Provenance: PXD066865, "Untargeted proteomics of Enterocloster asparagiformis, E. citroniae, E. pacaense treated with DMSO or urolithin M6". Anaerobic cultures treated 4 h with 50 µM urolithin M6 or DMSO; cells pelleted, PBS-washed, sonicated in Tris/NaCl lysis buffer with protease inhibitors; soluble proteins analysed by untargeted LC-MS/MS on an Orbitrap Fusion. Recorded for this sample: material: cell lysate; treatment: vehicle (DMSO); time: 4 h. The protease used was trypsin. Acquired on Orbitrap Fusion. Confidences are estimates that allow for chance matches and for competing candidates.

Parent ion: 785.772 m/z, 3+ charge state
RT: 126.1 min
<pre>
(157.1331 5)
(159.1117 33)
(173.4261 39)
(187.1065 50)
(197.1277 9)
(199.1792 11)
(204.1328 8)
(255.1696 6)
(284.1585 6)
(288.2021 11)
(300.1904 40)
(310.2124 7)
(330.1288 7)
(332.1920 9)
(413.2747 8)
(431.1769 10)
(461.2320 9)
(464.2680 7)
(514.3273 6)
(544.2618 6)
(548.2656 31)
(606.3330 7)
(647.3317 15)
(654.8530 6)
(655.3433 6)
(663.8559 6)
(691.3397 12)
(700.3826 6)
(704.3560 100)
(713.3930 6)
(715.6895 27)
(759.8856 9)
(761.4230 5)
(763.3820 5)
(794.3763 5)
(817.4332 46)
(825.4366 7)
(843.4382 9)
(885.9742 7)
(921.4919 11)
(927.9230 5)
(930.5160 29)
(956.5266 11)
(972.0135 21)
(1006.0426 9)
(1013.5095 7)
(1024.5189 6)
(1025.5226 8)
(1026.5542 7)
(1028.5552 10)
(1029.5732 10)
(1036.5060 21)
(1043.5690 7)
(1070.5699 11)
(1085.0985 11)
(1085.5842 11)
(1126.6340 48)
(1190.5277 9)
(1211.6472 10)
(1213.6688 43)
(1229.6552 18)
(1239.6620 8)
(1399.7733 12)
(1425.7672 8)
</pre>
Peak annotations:
* 204.1328 = y2
* 332.1920 = y4
* 461.2320 = y5
* 548.2656 = y6
* 647.3317 = y7
* 704.3560 = y8
* 817.4332 = y9
* 930.5160 = y10
* 1029.5732 = y11
* 1126.6340 = y12
* 1213.6688 = y13
* 1399.7733 = y14
* 700.3826 = y14^2
* 885.9742 = y17^2
* 921.4919 = y18^2
* 972.0135 = y19^2
* 1028.5552 = y20^2
* 1085.0985 = y21^2
* 187.1065 = b2
* 300.1904 = b3
* 413.2747 = b4
* 514.3273 = b5
* 843.4382 = b8
* 956.5266 = b9
* 1229.6552 = b11
* 663.8559 = b12^2
* 1425.7672 = b13
* 713.3930 = b13^2
* 825.4366 = b8-H2O
* 1211.6472 = b11-H2O
* 606.3330 = b11-H2O^2
* 654.8530 = b12-H2O^2
* 655.3433 = b12-NH3^2
* 761.4230 = b14-NH3^2
* 159.1117 = a2
* 197.1277 = int(PV)
* 284.1585 = int(SPV)
* 310.2124 = int(PVI)
* 330.1288 = int(AEE)
* 431.1769 = int(TAEE)
Proposed sequence: SVLLTAEELK(cm)SPVILGVSEGAGK, probability 75%
Neutral mass: 2354.294 Da